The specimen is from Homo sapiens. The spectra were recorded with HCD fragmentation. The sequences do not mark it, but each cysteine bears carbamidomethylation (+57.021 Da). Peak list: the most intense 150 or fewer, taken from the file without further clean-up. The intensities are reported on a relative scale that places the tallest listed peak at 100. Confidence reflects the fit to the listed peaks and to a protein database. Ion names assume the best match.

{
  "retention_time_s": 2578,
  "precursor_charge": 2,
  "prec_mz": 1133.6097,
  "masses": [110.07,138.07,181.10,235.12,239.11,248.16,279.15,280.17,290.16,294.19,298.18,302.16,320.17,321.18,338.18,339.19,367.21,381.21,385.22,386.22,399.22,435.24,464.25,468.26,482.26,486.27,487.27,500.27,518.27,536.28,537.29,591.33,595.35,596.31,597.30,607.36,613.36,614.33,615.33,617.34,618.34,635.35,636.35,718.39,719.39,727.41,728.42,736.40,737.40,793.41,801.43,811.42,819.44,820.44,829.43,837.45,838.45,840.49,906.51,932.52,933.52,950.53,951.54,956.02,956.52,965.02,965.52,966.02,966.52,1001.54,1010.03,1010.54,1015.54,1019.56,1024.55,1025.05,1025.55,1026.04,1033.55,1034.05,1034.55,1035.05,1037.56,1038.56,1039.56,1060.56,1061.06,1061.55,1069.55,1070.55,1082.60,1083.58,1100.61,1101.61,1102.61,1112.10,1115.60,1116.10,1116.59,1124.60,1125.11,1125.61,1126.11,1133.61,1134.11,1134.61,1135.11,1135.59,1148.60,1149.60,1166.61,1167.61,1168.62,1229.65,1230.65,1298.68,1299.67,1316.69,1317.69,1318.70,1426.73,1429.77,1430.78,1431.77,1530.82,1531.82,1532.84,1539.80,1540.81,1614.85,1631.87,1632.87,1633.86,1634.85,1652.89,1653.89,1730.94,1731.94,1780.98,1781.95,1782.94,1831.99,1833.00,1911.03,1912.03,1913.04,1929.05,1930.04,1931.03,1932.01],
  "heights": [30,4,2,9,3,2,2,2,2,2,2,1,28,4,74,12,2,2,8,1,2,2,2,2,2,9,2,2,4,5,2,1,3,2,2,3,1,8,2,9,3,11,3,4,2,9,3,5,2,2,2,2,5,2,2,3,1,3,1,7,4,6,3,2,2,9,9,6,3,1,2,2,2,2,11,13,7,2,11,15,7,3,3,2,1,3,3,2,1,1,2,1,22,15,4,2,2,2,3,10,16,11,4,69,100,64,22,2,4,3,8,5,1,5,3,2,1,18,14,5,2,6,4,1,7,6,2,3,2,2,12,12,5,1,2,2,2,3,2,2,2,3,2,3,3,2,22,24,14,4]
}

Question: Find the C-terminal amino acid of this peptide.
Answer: The residue is lysine (K).

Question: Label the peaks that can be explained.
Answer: 248.16 y2+; 385.22 y3+; 486.27 y4+; 614.33 y5+; 727.41 y6+; 840.49 y7+; 1100.61 y9+; 1229.65 y10+; 1316.69 y11+; 1429.77 y12+; 1530.82 y13+; 1631.87 y14+; 1730.94 y15+; 1831.99 y16+; 1929.05 y17+; 965.02 y17++; 1033.55 y18++; 338.18 b3+; 435.24 b4+; 536.28 b5+; 635.35 b6+; 736.40 b7+; 837.45 b8+; 950.53 b9+; 1037.56 b10+; 1166.61 b11+; 1426.73 b13+; 1539.80 b14+; 1652.89 b15+; 1010.03 b18++; 1060.56 b19++; 367.21 y3-H2O+; 468.26 y4-H2O+; 596.31 y5-H2O+; 597.30 y5-NH3+; 1082.60 y9-H2O+; 1083.58 y9-NH3+; 1298.68 y11-H2O+; 1299.67 y11-NH3+; 1614.85 y14-NH3+; 1911.03 y17-H2O+; 956.02 y17-H2O++; 1024.55 y18-H2O++; 320.17 b3-H2O+; 518.27 b5-H2O+; 617.34 b6-H2O+; 718.39 b7-H2O+; 819.44 b8-H2O+; 932.52 b9-H2O+; 1019.56 b10-H2O+; 1148.60 b11-H2O+; 607.36 a6+; 1124.60 parent-H2O++; 1133.61 parent++; 235.12 internal-HP; 239.11 internal-TH; 280.17 internal-PTV-H2O; 298.18 internal-PTV; 399.22 internal-PTVT; 500.27 internal-PTVTT; 613.36 internal-PTVTTI; 110.07 immonium H; 321.18 b3-H2O+ iso1; 339.19 b3+ iso1; 386.22 y3+ iso1; 487.27 y4+ iso1; 537.29 b5+ iso1; 615.33 y5+ iso1; 618.34 b6-H2O+ iso1; 636.35 b6+ iso1; 719.39 b7-H2O+ iso1; 728.42 y6+ iso1; 737.40 b7+ iso1; 820.44 b8-H2O+ iso1; 838.45 b8+ iso1; 933.52 b9-H2O+ iso1; 951.54 b9+ iso1; 956.52 y17-H2O++ iso1; 965.52 y17++ iso1; 966.02 y17++ iso2; 966.52 y17++ iso3; 1010.54 b18++ iso1; 1025.05 y18-H2O++ iso1; 1025.55 y18-H2O++ iso2; 1026.04 y18-H2O++ iso3; 1034.05 y18++ iso1; 1034.55 y18++ iso2; 1035.05 y18++ iso3; 1038.56 b10+ iso1; 1039.56 b10+ iso2; 1061.06 b19++ iso1; 1061.55 b19++ iso2; 1101.61 y9+ iso1; 1102.61 y9+ iso2; 1125.11 parent-H2O++ iso1; 1125.61 parent-H2O++ iso2; 1126.11 parent-H2O++ iso3; 1134.11 parent++ iso1; 1134.61 parent++ iso2; 1135.11 parent++ iso3; 1149.60 b11-H2O+ iso1; 1167.61 b11+ iso1; 1168.62 b11+ iso2; 1230.65 y10+ iso1; 1317.69 y11+ iso1; 1318.70 y11+ iso2; 1430.78 y12+ iso1; 1431.77 y12+ iso2; 1531.82 y13+ iso1; 1532.84 y13+ iso2; 1540.81 b14+ iso1; 1632.87 y14+ iso1; 1633.86 y14+ iso2; 1653.89 b15+ iso1; 1731.94 y15+ iso1; 1833.00 y16+ iso1; 1912.03 y17-H2O+ iso1; 1913.04 y17-H2O+ iso2; 1930.04 y17+ iso1; 1931.03 y17+ iso2

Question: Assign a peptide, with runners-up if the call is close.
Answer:
1. SLHPTVTTISEPYIIQTHTK [firm]

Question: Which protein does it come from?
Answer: Leucine-rich repeat-containing protein 4 (LRRC4, Q9HBW1), residues 626 to 645.

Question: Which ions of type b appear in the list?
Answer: b3, b4, b5, b6, b7, b8, b9, b10, b11, b13, b14, b15, b18 and b19.

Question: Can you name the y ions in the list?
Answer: y2, y3, y4, y5, y6, y7, y9, y10, y11, y12, y13, y14, y15, y16, y17 and y18.